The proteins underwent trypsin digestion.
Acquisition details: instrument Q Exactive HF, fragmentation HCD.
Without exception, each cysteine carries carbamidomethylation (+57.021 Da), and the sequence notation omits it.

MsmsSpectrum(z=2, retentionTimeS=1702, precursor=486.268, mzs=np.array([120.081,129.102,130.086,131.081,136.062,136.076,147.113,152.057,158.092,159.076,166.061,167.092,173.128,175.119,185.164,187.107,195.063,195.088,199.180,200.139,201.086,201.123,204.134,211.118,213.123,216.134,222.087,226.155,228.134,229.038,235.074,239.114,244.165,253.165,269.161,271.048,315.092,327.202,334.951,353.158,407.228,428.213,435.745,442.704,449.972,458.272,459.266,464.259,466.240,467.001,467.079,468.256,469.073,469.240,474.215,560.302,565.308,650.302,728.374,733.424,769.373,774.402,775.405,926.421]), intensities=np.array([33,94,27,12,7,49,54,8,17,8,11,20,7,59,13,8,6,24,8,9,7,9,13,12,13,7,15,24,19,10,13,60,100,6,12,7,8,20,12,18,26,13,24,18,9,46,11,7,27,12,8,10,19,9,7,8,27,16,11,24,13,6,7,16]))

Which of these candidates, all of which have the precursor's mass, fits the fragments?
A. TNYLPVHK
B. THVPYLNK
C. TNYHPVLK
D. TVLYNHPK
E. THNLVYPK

Select E (THNLVYPK). Series b and y, matched ions: 2 for A, 4 for B, 2 for C, 5 for D and 10 for E.

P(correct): 99%
Ions assigned:
| m/z | ion |
|---|---|
| 129.102 | y(1)-H2O |
| 130.086 | y(1)-NH3 |
| 136.076 | imm. Y |
| 147.113 | y(1) |
| 211.118 | a(2) |
| 226.155 | y(2)-H2O |
| 239.114 | b(2) |
| 244.165 | y(2) |
| 327.202 | int. NLV |
| 353.158 | b(3) |
| 407.228 | y(3) |
| 435.745 | y(7)++ |
| 464.259 | int. HNLV |
| 466.240 | b(4) |
| 565.308 | b(5) |
| 728.374 | b(6) |
| 733.424 | y(6) |